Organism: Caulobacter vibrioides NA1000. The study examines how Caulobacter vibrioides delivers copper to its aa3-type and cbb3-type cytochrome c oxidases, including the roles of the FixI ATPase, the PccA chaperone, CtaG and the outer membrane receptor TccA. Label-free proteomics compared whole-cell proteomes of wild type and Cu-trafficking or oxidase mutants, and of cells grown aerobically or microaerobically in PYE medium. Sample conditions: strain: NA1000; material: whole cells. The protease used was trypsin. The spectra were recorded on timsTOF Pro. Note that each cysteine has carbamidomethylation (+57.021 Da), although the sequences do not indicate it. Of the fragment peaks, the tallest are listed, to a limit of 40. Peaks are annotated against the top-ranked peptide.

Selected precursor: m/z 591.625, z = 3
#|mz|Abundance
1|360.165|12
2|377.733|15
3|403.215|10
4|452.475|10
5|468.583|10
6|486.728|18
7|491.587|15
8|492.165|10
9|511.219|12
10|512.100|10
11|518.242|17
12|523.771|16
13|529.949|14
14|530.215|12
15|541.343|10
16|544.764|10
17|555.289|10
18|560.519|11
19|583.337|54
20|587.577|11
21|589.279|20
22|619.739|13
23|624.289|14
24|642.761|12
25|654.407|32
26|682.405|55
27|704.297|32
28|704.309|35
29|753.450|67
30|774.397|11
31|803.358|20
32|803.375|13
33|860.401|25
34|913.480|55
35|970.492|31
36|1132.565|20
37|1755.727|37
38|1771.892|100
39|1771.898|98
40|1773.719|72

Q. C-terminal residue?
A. Residue: arginine (R).

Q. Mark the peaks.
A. 403.215 = y3 +PMR; 518.242 = y4 +D; 589.279 = y5 +A; 704.309 = y6 +D; 803.375 = y7 +V; 860.401 = y8 +G; 583.337 = b5; 682.405 = b6 +V; 753.450 = b7 +A; 913.480 = b8 +C; 970.492 = b9 +G

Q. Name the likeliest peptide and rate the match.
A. MRVPVVACGVDADPMR
Estimated probability: 0.99
Alternatives: none in contention

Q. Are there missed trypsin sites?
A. 1: after R2.